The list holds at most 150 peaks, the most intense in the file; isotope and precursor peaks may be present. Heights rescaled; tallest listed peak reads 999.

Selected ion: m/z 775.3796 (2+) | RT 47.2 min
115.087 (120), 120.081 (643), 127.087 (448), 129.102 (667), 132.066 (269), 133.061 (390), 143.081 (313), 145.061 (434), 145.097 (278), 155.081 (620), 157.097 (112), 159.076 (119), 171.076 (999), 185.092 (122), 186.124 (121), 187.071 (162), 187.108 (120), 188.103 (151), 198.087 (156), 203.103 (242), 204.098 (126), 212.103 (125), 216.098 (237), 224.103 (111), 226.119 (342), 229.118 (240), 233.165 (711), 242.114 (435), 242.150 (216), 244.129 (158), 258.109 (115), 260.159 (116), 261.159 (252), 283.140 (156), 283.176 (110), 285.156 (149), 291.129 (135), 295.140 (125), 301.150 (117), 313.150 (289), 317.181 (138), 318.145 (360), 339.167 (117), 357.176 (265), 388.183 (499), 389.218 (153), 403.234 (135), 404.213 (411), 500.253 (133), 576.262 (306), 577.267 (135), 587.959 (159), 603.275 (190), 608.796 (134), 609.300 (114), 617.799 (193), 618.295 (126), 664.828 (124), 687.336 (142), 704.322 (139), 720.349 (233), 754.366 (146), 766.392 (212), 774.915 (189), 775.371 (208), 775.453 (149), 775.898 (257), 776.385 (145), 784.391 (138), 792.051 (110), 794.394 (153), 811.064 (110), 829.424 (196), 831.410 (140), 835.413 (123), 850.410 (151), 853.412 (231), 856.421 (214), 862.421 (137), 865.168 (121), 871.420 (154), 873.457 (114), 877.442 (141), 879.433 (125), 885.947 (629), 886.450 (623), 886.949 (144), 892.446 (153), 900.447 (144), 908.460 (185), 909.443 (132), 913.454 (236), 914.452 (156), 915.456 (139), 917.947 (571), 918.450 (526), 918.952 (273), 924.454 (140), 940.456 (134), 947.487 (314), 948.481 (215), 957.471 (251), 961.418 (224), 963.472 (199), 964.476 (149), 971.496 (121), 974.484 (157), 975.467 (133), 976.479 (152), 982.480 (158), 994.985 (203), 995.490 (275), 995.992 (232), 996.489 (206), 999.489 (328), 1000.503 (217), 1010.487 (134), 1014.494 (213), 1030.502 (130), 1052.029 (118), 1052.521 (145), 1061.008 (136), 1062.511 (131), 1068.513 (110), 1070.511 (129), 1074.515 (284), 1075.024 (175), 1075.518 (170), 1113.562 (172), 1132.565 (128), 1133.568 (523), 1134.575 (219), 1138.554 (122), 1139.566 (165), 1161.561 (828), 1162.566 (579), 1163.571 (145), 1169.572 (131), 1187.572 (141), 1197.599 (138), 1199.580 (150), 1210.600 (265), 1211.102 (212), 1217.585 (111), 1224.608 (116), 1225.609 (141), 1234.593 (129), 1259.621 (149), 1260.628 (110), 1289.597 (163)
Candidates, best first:
1) FIQSLKDDPSQSAN [confident, 99%]
Formula: C66H104N18O25
Calculated mass: 1548.7420 Da
Precursor mass error: +1.7 ppm
Cleavages seen: 8 of 13
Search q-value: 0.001
From protein: Immunoglobulin G-binding protein A (spa, P38507)
Measured neutral mass: 1548.745 Da
Residues whose order the peaks leave open: F1-I2, K6-D8, P9-Q11
What each peak is:
m/z 233.165: a2
m/z 120.081: F immonium
m/z 133.061: y1
m/z 947.487: b8
m/z 313.150: int(PSQ)
m/z 1074.515: y10
m/z 261.159: b2
m/z 961.418: y9
m/z 603.275: y6
m/z 1113.562: b10-H2O
m/z 1075.518: y10 13C
m/z 1289.597: y12
m/z 187.071: y2-NH3
m/z 389.218: b3
m/z 1259.621: b11
m/z 291.129: y3
m/z 204.098: y2
m/z 295.140: int(PSQ-H2O)
m/z 664.828: b12-H2O++
m/z 1260.628: b11 13C

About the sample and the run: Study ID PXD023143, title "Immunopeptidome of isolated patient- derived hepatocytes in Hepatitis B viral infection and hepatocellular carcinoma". The sample originates from Homo sapiens. The sample: extract: HLA-I bound peptides (immunoprecipitation). The analysis was done without digesting the sample with a protease. Data were collected with HCD fragmentation on Orbitrap Fusion Lumos.